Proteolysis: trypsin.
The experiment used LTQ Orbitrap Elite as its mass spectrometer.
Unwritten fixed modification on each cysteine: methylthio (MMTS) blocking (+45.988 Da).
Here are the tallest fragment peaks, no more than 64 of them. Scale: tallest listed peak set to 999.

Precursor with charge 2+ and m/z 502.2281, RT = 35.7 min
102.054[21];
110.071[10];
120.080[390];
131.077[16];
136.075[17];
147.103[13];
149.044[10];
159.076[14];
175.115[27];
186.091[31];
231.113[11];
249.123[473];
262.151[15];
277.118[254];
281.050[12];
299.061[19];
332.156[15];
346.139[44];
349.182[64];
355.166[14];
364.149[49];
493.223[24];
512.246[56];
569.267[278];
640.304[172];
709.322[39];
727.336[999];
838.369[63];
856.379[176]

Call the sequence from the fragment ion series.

The precursor appears at m/z 502.2281 with charge 2+; its neutral mass is 1002.442 Da.

The y series is read from the C-terminus and starts from water plus a proton (19.018):
y2 262.151: +243.133 = a gap that fits D + K, or R + S (order open)
y3 349.182: +87.031 = S
y4 512.246: +163.064 = Y
y5 569.267: +57.021 = G
y6 640.304: +71.037 = A
y7 727.336: +87.032 = S
y8 856.379: +129.043 = E
Between the last y ion and the whole peptide (MH+): 147.07 = F

In the b series, reading runs from the N-terminus and begins at a proton (1.007):
b2 277.118: +276.111 = a gap that fits E + F (order open)
b3 364.149: +87.031 = S

Reading, N- to C-terminus: FESAGYS(243.133 Da) (unresolved stretches are given as masses).

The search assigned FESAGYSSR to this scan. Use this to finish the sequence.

243.133 Da is SR, whose residues add up to 243.133.
Whole peptide: calculated 1002.441 Da, measured 1002.442.

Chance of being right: 0.99
Peak annotations: y7 = 727.336; a2 = 249.123; immonium F = 120.080; y5 = 569.267; b2 = 277.118; y8 = 856.379; y6 = 640.304; y3 = 349.182; y8-H2O = 838.369; y4 = 512.246; b3 = 364.149; b3-H2O = 346.139; y7-H2O = 709.322; precursor-H2O(2+) = 493.223; immonium E = 102.054; immonium Y = 136.075; y3-NH3 = 332.156; y2 = 262.151; internal-SA = 159.076; y7-H2O(2+) = 355.166